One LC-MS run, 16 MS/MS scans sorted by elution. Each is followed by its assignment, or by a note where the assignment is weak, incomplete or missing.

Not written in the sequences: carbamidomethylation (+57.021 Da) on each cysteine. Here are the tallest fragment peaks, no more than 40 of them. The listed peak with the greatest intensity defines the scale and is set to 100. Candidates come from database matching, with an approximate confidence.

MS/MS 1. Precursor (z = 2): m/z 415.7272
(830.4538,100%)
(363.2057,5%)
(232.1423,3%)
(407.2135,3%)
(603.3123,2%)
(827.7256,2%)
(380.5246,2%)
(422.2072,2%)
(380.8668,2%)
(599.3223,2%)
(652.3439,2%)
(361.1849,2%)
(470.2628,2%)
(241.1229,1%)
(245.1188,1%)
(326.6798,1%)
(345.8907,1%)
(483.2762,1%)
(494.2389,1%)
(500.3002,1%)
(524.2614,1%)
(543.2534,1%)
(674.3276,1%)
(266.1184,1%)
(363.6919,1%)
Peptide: RALEEGR
Conf.: 0.90
Bond coverage: 4 of 6
Ions assigned:
ion	m/z
y2+	232.1423
y3+	361.1849
precursor-NH3++	407.2135
b4+	470.2628
b5+	599.3223
y5+	603.3123
y6+	674.3276
precursor+	830.4538

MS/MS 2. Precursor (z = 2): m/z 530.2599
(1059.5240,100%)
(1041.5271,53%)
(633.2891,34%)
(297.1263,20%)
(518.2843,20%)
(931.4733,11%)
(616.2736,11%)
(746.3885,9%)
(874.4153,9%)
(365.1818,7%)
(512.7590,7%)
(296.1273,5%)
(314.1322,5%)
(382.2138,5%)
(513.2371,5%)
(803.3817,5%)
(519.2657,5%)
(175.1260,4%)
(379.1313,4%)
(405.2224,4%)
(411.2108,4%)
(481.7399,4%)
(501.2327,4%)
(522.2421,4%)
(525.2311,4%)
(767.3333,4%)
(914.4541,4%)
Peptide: QGQIDNQTR
Conf.: 0.99
Bond coverage: 6 of 8
Ions assigned:
ion	m/z
y1+	175.1260
b3-H2O+	296.1273
b3-NH3+	297.1263
y6-NH3++	365.1818
y4-NH3+	501.2327
y4+	518.2843
b5-NH3+	525.2311
y5-NH3+	616.2736
y5+	633.2891
y6+	746.3885
b7-NH3+	767.3333
y7+	874.4153
y8-NH3+	914.4541
y8+	931.4733
precursor+	1059.5240

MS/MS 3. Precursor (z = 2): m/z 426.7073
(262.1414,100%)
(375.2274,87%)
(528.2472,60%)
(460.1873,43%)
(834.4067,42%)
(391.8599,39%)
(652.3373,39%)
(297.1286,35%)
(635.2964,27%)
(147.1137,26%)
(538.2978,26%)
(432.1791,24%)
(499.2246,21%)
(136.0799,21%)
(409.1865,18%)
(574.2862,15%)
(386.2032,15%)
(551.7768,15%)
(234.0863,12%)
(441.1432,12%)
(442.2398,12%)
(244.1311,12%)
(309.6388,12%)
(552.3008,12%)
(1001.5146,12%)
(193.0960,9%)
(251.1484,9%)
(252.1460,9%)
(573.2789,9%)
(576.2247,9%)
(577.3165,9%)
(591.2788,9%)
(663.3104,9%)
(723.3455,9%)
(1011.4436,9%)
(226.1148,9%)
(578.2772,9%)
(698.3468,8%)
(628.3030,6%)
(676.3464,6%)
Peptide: EANYIDK
Conf.: 0.99
Bond coverage: 5 of 6
Ions assigned:
ion	m/z
y1+	147.1137
y2-H2O+	244.1311
y2+	262.1414
b3-H2O+	297.1286
y3+	375.2274
b4-H2O+	460.1873
y4+	538.2978
b5-H2O+	573.2789
b5+	591.2788
y5-NH3+	635.2964
y5+	652.3373

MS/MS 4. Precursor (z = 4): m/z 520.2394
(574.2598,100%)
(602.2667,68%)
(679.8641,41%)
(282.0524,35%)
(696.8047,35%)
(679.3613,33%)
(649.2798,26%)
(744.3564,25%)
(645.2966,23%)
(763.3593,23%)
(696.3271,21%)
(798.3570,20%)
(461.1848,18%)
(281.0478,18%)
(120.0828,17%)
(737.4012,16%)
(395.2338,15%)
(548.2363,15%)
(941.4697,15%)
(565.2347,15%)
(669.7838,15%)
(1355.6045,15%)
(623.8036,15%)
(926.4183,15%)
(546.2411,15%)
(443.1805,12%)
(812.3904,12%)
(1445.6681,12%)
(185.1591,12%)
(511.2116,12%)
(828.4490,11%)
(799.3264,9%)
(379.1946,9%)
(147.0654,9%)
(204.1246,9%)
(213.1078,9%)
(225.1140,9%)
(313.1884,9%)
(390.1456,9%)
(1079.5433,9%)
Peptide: KGCDLISTPDQDHTDFTK
Conf.: 0.90
Bond coverage: 5 of 17
Ions assigned:
ion	m/z
imm. F	120.0828
b7-NH3++	379.1946
y3+	395.2338
b4-H2O+	443.1805
b4+	461.1848
b5+	574.2598
y10++	602.2667
y12++	696.3271
y13-NH3++	744.3564

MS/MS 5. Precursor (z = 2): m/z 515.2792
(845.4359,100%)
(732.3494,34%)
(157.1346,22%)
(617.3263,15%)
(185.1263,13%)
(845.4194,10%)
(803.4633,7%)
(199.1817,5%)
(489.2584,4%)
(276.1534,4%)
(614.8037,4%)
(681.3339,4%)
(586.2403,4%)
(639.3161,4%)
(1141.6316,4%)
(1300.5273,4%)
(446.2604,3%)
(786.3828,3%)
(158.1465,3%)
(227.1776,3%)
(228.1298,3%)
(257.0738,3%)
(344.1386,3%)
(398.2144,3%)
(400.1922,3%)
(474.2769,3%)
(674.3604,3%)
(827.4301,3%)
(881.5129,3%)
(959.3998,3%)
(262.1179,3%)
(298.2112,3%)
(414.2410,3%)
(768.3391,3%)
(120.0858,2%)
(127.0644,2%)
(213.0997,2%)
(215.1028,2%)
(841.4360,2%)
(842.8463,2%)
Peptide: AILDGNGLEK
Conf.: 0.99
Bond coverage: 5 of 9
Ions assigned:
ion	m/z
a2+	157.1346
b2+	185.1263
int. IL-CO	199.1817
int. IL	227.1776
y2+	276.1534
b3+	298.2112
y4+	446.2604
y6+	617.3263
y7+	732.3494
y8-H2O+	827.4301
y8+	845.4359

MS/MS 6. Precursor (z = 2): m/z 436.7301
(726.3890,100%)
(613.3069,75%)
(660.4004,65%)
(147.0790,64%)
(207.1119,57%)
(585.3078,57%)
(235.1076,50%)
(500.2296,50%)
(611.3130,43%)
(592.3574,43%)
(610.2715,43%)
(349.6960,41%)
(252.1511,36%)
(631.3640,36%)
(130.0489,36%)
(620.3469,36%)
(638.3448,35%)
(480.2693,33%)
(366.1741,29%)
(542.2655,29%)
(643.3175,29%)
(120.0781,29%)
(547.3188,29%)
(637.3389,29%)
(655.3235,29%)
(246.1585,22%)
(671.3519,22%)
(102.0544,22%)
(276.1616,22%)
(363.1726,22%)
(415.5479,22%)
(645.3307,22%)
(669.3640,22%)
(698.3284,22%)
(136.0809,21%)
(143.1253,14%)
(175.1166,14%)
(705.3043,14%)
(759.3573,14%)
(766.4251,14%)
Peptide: no confident match

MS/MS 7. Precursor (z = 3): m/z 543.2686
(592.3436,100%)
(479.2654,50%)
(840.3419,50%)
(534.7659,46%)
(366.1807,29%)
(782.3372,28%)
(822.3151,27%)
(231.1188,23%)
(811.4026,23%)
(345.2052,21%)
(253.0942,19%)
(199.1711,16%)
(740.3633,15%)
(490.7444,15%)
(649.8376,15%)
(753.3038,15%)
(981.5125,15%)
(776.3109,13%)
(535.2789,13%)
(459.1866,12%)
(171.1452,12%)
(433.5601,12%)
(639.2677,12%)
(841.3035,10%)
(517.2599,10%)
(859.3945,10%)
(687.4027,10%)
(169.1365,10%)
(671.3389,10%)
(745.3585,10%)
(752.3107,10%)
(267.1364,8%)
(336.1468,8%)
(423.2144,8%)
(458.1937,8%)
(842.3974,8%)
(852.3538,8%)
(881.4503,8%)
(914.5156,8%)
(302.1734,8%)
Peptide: DHLLIPVSNSEM(ox)EK
Conf.: 0.99
Bond coverage: 8 of 13
Ions assigned:
ion	m/z
b2+	253.0942
b6++	345.2052
b3+	366.1807
b4+	479.2654
b5+	592.3436
y5+	639.2677
y6+	753.3038
y7-H2O+	822.3151
y7+	840.3419

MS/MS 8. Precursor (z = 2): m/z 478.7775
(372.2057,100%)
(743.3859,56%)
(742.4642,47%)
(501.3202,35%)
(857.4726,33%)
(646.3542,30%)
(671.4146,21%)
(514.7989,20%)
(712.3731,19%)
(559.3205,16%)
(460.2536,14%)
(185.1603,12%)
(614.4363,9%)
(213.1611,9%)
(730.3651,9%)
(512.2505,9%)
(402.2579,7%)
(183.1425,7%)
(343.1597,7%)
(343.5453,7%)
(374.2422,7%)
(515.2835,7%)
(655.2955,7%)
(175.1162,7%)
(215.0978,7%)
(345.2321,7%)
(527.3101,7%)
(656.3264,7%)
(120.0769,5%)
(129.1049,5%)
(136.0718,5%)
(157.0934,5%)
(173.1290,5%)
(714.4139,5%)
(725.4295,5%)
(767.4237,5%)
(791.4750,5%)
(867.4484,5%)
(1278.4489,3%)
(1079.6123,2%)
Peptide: VDAGLVLNR
Conf.: 0.99
Bond coverage: 7 of 8
Ions assigned:
ion	m/z
y1+	175.1162
b2+	215.0978
b4+	343.1597
y3+	402.2579
y4+	501.3202
y6+	671.4146
y7-NH3+	725.4295
y7+	742.4642
y8+	857.4726

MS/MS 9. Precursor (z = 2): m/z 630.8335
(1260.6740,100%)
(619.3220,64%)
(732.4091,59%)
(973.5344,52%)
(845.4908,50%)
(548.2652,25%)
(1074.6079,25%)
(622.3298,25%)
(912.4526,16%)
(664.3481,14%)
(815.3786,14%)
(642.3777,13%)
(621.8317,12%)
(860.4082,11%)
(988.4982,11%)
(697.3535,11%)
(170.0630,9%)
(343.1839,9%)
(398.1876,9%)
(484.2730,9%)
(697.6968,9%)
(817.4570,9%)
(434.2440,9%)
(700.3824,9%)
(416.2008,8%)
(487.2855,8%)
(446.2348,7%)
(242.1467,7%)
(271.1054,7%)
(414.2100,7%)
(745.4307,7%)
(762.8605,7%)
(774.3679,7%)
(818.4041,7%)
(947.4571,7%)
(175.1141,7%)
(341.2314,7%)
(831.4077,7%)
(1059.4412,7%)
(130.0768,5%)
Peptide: WTQLLANSATR
Conf.: 0.99
Bond coverage: 8 of 10
Ions assigned:
ion	m/z
y1+	175.1141
b3-H2O+	398.1876
b3+	416.2008
y4+	434.2440
y9++	487.2855
y5+	548.2652
y6+	619.3220
precursor-H2O++	621.8317
precursor-NH3++	622.3298
b5+	642.3777
y7+	732.4091
y8+	845.4908
y9+	973.5344
y10+	1074.6079
precursor+	1260.6740

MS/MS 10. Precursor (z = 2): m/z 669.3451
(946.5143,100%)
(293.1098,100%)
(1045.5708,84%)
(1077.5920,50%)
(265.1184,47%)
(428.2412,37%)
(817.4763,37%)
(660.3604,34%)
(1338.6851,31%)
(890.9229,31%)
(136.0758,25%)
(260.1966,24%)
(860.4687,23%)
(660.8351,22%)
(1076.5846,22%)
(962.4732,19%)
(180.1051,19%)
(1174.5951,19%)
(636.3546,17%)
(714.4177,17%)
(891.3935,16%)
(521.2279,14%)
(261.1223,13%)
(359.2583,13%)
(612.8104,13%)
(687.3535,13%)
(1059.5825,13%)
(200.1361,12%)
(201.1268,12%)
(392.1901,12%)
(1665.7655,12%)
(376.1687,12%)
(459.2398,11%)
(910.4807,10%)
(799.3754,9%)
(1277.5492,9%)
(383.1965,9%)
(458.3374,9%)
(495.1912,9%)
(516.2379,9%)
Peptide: YEVEETEVVIK
Conf.: 0.99
Bond coverage: 7 of 10
Ions assigned:
ion	m/z
imm. Y	136.0758
y2+	260.1966
a2+	265.1184
b2+	293.1098
y3+	359.2583
b3+	392.1901
y4+	458.3374
b4+	521.2279
precursor-H2O++	660.3604
precursor-NH3++	660.8351
y7+	817.4763
y8+	946.5143
y9+	1045.5708
y10+	1174.5951

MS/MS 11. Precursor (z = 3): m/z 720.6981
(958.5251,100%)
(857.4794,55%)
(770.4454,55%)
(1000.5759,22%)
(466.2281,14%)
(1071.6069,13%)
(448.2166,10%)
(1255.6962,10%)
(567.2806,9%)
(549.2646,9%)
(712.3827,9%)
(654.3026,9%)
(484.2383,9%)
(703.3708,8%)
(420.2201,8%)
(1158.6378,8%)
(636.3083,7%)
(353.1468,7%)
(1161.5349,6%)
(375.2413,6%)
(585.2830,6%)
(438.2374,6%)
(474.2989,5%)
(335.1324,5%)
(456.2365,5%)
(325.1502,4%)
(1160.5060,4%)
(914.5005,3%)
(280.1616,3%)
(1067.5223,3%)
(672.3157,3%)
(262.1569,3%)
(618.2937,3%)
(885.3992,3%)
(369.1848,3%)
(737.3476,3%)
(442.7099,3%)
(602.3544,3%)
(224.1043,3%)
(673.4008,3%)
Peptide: RHQSGGNFFEPTLLSNVTR
Conf.: 0.60
Next best: none of these - 0.40
Ions assigned:
ion	m/z
b7++	369.1848
y3+	375.2413
b8++	442.7099
b5-NH3+	549.2646
y12-H2O++	703.3708
y12++	712.3827
b7+	737.3476
y9+	1000.5759
b10+	1160.5060

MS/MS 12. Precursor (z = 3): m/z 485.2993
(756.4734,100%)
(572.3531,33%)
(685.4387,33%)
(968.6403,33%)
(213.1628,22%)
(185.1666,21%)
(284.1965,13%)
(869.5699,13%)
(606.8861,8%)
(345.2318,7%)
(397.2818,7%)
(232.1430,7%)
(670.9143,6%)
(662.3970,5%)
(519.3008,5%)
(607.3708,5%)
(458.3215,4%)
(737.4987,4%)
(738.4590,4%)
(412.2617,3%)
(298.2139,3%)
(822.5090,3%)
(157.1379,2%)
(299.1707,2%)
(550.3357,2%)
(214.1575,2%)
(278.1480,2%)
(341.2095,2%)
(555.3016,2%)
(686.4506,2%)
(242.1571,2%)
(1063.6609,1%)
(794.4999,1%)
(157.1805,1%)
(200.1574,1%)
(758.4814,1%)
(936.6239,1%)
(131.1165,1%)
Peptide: LQLRPTLIAGIMK
Conf.: 0.90
Bond coverage: 7 of 12
Ions assigned:
ion	m/z
a2+	214.1575
b2+	242.1571
y2+	278.1480
y5+	519.3008
y10++	550.3357
y11++	606.8861
y12-NH3++	662.3970
y12++	670.9143
b7+	822.5090
b10+	1063.6609

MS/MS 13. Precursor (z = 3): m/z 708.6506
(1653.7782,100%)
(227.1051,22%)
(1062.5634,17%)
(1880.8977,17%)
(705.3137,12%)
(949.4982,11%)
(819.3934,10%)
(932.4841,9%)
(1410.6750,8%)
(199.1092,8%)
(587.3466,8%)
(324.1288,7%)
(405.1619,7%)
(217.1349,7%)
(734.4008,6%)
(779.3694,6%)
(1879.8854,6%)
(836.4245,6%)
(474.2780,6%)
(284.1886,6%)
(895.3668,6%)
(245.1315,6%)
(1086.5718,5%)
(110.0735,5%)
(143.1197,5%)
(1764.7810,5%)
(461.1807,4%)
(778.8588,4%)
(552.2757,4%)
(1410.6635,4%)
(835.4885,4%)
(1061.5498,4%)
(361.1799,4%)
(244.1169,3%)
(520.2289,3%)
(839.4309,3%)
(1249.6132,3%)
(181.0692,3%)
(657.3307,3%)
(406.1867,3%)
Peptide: EDPEPFCYHNTFLLADR
Conf.: 0.99
Bond coverage: 12 of 16
Ions assigned:
ion	m/z
imm. H	110.0735
int. PE-CO	199.1092
int. PE	227.1051
b3-H2O+	324.1288
y3+	361.1799
int. PFC	405.1619
y4+	474.2780
y5+	587.3466
y11++	705.3137
y6+	734.4008
y12++	778.8588
y12++ isotope	779.3694
y7+	835.4885
y8-NH3+	932.4841
y8+	949.4982
y9+	1086.5718
y10+	1249.6132
y13+	1653.7782
y14-H2O+	1764.7810
y15+	1879.8854

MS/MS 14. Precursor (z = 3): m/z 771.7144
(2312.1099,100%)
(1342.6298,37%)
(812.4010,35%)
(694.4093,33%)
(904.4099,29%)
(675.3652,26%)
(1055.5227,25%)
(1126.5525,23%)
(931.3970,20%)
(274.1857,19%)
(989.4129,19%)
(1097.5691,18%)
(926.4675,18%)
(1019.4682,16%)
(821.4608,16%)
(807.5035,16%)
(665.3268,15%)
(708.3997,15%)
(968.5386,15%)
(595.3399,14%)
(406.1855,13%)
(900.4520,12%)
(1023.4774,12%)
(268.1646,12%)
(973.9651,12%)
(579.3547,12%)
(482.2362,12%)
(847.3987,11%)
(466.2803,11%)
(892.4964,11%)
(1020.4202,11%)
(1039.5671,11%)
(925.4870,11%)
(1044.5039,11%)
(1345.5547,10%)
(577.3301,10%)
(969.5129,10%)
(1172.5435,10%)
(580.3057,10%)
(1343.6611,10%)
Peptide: APVVM(ox)GSSEDVQEFLEIYRK
Conf.: 0.99
Bond coverage: 10 of 19
Ions assigned:
ion	m/z
b3+	268.1646
y3+	466.2803
y4+	579.3547
y5+	708.3997
y6+	821.4608
y15++	900.4520
y7+	968.5386
y16++	973.9651
b10+	989.4129
y17++	1023.4774
y8+	1097.5691
b13+	1345.5547

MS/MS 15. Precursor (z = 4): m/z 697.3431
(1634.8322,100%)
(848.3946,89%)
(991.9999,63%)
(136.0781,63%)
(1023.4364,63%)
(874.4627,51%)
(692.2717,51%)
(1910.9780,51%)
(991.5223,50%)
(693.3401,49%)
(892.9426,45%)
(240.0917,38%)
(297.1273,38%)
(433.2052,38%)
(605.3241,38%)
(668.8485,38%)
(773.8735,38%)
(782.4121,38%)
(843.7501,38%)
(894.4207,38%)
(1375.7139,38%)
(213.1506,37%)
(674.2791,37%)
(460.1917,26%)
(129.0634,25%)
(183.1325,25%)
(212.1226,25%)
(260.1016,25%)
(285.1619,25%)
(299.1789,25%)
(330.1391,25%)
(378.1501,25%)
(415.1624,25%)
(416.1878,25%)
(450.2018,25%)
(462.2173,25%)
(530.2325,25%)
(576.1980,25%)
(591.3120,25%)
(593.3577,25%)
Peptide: EQGYDVIAYLANIGQKEDFEEARK
Conf.: 0.90
Bond coverage: 10 of 23
Ions assigned:
ion	m/z
imm. Y	136.0781
b2-H2O+	240.0917
int. NIG	285.1619
b3-H2O+	297.1273
int. LAN	299.1789
b4-H2O+	460.1917
b5-NH3+	576.1980
y11++	668.8485
b6-H2O+	674.2791
b6+	692.2717
y13-NH3++	773.8735
y13++	782.4121
y22+++	843.7501
y15++	874.4627
y7+	894.4207
y17++	991.5223
y8+	1023.4364
y14+	1634.8322
y16+	1910.9780

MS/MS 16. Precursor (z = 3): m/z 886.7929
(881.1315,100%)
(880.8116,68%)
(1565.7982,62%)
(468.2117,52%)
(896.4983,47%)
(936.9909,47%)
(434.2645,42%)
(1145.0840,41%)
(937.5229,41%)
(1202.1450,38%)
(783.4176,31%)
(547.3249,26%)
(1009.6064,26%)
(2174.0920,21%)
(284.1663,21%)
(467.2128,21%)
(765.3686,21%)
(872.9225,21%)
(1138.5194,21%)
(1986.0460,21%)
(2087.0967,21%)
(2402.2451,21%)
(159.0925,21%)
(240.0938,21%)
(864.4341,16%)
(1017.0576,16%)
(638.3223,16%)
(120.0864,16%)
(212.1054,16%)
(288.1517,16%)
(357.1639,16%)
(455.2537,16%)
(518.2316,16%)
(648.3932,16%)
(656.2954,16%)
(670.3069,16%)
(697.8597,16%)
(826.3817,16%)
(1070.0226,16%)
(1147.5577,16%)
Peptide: QQLDSTIGIHPVCAEIFTTLSVTK
Conf.: 0.99
Bond coverage: 12 of 23
Ions assigned:
ion	m/z
b2-NH3+	240.0938
int. SVT	288.1517
y4+	434.2645
b4-H2O+	467.2128
b4-NH3+	468.2117
y5+	547.3249
y6+	648.3932
b6-NH3+	656.2954
y14++	783.4176
b8-NH3+	826.3817
b16-H2O++	872.9225
precursor-H2O+++	880.8116
precursor-NH3+++	881.1315
y8+	896.4983
y17++	936.9909
y9+	1009.6064
y21++	1145.0840
b21-H2O++	1147.5577
y14+	1565.7982
y18+	1986.0460
y19+	2087.0967
y20+	2174.0920
y22+	2402.2451

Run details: The peptides result from digestion with trypsin.